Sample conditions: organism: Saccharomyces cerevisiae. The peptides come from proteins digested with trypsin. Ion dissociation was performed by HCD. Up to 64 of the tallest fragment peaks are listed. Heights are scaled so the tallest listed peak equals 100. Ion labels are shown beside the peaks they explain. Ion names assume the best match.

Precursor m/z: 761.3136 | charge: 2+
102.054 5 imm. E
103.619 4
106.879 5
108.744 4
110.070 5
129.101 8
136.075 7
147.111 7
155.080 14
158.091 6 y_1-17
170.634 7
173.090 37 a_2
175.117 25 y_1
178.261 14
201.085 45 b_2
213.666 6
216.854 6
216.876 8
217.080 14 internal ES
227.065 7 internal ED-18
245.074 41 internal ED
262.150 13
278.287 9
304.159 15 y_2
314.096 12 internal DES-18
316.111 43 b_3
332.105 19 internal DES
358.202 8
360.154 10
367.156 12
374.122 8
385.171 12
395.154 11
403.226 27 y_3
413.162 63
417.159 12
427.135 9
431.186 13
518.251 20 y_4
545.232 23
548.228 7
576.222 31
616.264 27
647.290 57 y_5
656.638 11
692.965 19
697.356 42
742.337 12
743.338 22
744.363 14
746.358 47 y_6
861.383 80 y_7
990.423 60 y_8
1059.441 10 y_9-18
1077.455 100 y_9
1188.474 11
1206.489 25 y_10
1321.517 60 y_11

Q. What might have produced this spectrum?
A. AEDESEDVEDVER
P(correct): 99%

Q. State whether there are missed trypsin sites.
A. Missed sites: 0.

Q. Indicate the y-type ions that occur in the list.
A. y1, y2, y3, y4, y5, y6, y7, y8, y9, y10 and y11.